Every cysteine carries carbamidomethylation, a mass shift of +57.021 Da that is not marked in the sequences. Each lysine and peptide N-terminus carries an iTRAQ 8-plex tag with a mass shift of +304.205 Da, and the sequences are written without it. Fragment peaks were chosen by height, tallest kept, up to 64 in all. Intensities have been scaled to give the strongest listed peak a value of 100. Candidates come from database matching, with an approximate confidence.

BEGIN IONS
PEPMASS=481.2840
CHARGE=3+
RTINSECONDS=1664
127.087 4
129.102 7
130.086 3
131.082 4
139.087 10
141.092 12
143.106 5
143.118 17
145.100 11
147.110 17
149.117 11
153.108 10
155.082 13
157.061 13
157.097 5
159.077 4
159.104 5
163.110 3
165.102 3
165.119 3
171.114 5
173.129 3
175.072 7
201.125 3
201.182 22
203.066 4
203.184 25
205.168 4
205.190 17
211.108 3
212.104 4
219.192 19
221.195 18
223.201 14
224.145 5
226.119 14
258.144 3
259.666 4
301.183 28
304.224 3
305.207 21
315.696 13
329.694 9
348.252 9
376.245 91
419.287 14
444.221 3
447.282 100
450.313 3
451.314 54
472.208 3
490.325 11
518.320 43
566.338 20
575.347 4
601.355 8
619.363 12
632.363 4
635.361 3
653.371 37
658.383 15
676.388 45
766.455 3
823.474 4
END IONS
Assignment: AAATGLSDK (very strong, 99%)
Molecular formula: C48[13C]14H108N16[15N]2O20
Monoisotopic mass: 1440.8398 Da
Error: -6.6 ppm
Share of listed intensity explained: 57%
Bonds covered: 8 of 8
Neutral mass: 1440.830 Da
Annotation: 131.082 is int(TG-CO), 159.077 is int(TG), 203.066 is int(SD), 258.144 is int(GLS), 305.207 is whole tag, 348.252 is a1+, 376.245 is b1+, 419.287 is a2+, 447.282 is b2+, 451.314 is y1+, 490.325 is a3+, 518.320 is b3+, 566.338 is y2+, 601.355 is b4-H2O+, 619.363 is b4+, 635.361 is y3-H2O+, 653.371 is y3+, 658.383 is b5-H2O+, 676.388 is b5+, 766.455 is y4+, 823.474 is y5+

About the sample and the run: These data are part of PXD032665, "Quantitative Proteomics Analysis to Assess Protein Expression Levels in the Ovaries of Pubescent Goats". The sample was sourced from Capra hircus. Sample details: strain: Anhui white goat; material: ovary; itraq mix: prepubertal and pubertal ovaries. Digestion protease: trypsin. These spectra were measured on Q Exactive HF.